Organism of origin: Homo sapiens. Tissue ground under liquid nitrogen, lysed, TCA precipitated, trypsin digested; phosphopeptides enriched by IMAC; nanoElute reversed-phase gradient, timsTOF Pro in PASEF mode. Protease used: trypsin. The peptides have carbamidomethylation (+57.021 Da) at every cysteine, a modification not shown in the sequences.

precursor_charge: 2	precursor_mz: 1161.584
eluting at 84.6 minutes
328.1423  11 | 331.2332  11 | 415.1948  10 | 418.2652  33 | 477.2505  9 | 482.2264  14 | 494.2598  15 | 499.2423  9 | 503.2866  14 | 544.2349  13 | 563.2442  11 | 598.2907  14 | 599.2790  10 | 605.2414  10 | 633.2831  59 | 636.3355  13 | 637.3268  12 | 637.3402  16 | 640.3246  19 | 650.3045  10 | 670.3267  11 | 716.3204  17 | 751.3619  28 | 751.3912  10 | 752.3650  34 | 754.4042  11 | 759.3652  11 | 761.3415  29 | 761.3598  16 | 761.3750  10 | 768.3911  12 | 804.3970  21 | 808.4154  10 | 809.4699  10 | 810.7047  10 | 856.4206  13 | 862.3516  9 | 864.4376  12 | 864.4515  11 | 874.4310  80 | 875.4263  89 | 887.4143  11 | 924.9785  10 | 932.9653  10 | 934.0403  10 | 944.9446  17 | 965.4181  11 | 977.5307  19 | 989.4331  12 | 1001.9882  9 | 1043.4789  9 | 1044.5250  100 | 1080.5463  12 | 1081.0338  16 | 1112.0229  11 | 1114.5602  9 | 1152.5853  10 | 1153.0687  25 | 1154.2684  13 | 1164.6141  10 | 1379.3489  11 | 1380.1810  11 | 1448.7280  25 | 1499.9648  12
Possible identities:
1. YAPTEAQLN(+0.98)AVDALIDSMSLAK (85%)
PTMs: deamidation on N9; Matched intensity: 43%; Bond coverage: 10 of 21; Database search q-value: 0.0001; Protein: X-ray repair cross-complementing protein 5 (XRCC5, P13010); Protein's organism: Homo sapiens; Measured neutral mass: 2321.153 Da
Ion assignments:
y3 +LAK	331.2332
y4 +S	418.2652
y6 +SM	636.3355
y7 +D	751.3619
y8 +I	864.4515
y9 +L	977.5307
y14	1448.7280
y20 2+	1044.5250
b6	633.2831
b7 +Q	761.3415
b8 +L	874.4310
b4-H2O	415.1948
b5-H2O	544.2349
b8-H2O	856.4206
precursor-H2O 2+	1152.5853
precursor-NH3 2+	1153.0687
int(PTEAQL)	640.3246